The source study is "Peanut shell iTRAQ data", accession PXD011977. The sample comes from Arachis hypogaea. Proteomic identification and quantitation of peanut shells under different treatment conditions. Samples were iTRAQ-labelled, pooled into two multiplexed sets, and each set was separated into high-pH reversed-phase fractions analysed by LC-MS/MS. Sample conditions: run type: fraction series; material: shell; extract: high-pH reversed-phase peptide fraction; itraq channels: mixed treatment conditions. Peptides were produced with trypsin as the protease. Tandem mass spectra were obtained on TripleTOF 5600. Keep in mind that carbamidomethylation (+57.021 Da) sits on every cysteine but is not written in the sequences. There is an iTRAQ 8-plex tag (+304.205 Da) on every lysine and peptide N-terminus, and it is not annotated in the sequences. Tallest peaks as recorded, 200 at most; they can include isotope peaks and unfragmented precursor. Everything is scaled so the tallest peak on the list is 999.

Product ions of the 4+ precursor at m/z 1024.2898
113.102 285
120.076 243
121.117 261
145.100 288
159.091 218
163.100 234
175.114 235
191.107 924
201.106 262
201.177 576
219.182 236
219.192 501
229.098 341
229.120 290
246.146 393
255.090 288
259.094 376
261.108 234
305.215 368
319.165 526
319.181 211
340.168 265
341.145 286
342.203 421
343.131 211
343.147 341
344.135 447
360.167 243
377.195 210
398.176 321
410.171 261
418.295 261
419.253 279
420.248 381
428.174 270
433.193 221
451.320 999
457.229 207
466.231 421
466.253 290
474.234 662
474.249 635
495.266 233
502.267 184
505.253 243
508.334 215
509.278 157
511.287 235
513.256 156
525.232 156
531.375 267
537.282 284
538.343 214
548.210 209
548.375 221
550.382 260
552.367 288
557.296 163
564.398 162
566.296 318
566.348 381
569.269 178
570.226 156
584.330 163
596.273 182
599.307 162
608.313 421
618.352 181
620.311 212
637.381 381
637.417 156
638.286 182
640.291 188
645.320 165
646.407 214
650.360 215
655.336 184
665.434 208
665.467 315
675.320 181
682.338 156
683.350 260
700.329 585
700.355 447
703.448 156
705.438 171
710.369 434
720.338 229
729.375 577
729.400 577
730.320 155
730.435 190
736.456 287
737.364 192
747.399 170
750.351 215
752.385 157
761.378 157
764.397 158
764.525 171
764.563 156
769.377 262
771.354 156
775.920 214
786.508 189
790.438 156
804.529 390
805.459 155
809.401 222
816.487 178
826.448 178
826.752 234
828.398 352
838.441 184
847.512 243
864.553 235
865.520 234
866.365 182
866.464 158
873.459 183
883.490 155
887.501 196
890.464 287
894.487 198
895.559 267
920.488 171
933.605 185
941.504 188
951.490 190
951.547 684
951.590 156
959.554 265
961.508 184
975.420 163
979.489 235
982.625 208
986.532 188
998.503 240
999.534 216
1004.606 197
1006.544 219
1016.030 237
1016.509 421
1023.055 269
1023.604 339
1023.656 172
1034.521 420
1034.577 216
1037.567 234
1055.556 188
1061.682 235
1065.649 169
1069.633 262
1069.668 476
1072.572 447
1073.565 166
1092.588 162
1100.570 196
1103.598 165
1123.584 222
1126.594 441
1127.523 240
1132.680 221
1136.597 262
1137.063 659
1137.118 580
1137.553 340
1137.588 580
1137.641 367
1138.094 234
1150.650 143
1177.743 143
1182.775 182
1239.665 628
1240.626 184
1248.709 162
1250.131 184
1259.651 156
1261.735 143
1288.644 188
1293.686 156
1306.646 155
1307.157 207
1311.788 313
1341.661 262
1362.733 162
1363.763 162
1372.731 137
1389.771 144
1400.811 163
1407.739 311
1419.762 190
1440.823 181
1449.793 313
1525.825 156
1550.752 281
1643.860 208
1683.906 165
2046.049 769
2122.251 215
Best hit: NFYPGDQLPLWHEELEPQNSLLDILGAPEPMNI 0.90
Mods: only the fixed ones; Elemental formula: C180[13C]7H281N44[15N]O56S; Monoisotopic mass: 4093.0450 Da; Error: +20.8 ppm; Bonds covered: 12 of 32; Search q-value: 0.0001; Species: Arachis hypogaea; Observed mass: 4093.130 Da
Peak assignments:
113.102 tag reporter
121.117 tag reporter
159.091 W immonium
229.120 y2-NH3
246.146 y2
305.215 whole tag
419.253 b1
474.234 y4
700.329 y6
729.375 b3
809.401 b4-NH3
826.448 b4
828.398 y8
951.490 b13^2+
998.503 b6
1137.063 b16^2+
1240.626 b18-H2O^2+
1306.646 b19^2+
1307.157 b19^2+ 13C
1341.661 b20-NH3^2+
1449.793 b10
2046.049 y19-H2O